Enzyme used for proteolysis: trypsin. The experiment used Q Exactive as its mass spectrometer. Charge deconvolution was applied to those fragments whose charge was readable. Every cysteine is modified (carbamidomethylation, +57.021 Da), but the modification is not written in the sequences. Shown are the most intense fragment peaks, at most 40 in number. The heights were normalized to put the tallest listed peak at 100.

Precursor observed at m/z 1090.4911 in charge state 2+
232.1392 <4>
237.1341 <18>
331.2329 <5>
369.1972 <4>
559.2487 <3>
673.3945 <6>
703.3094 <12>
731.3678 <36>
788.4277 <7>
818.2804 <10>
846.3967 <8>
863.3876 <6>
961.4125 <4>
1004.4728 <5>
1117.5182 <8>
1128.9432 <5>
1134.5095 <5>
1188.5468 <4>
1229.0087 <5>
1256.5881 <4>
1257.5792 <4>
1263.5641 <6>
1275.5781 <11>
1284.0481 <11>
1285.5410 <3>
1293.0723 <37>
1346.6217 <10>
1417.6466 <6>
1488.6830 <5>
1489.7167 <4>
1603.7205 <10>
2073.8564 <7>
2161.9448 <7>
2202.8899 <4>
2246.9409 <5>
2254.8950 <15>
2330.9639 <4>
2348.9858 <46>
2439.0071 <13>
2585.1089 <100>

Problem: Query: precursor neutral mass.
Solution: M = (m/z − 1.00728) × 2 = 2178.968 Da.

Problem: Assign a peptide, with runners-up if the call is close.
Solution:
1) GDGTFVDAAASAGVDDPHQHGR (confidence 0.99)

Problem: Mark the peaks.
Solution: 731.37 (y_6), 1275.58 (y_12), 1346.62 (y_13), 1603.72 (y_16), 846.40 (y_7), 1117.52 (y_10), 1417.65 (y_14), 1004.47 (y_20++), 1488.68 (y_15), 1257.58 (y_12-H2O), 369.20 (y_3), 1188.55 (y_11), 232.14 (y_2), 961.41 (y_8), 559.25 (b_6-H2O)

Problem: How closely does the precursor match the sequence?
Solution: Theoretical m/z 1090.4912; mass error -0.1 ppm.

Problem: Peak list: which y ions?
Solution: y2, y3, y6, y7, y8, y10, y11, y12, y13, y14, y15, y16 and y20.

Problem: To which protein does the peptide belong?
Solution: Cartilage acidic protein 1 (CRTAC1, Q9NQ79), residues 272 to 293.

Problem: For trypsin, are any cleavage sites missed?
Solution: Zero.